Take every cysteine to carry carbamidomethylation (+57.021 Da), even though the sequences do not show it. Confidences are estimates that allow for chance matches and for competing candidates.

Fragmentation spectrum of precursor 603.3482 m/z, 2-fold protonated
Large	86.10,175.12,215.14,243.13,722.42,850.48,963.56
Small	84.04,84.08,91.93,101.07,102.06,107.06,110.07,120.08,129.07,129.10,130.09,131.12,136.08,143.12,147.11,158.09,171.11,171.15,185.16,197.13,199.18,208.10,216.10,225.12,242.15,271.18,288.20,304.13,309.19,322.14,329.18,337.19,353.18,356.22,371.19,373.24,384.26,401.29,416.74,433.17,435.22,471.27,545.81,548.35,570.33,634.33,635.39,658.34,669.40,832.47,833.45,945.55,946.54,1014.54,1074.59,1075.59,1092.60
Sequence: IELQSSFLLR (confidence 99%)
Mods: none | Elemental formula: C55H92N14O16 | Precursor mass error: +0.2 ppm | Observed mass: 1204.682 Da | Residues the ladder does not order: none
Peak identities:
175.12: y1
288.20: y2
401.29: y3
548.35: y4
635.39: y5
722.42: y6
850.48: y7
963.56: y8
1092.60: y9
243.13: b2
356.22: b3
658.34: b6
158.09: y1-NH3
271.18: y2-NH3
384.26: y3-NH3
309.19: y5-H2O 2+
832.47: y7-H2O
833.45: y7-NH3
416.74: y7-H2O 2+
945.55: y8-H2O
946.54: y8-NH3
1074.59: y9-H2O
225.12: b2-H2O
215.14: a2
216.10: internal QS
242.15: internal LQ
304.13: internal SSF-H2O
322.14: internal SSF
329.18: internal LQS
353.18: internal ELQ-H2O
371.19: internal ELQ
435.22: internal SSFL
84.04: E-H2O immonium
86.10: L/I immonium
101.07: Q immonium
102.06: E immonium
120.08: F immonium
1075.59: y9-H2O iso1

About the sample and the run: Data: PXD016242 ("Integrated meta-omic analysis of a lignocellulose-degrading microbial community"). For digestion, trypsin was used. The instrument was Q Exactive, and the fragmentation method was HCD.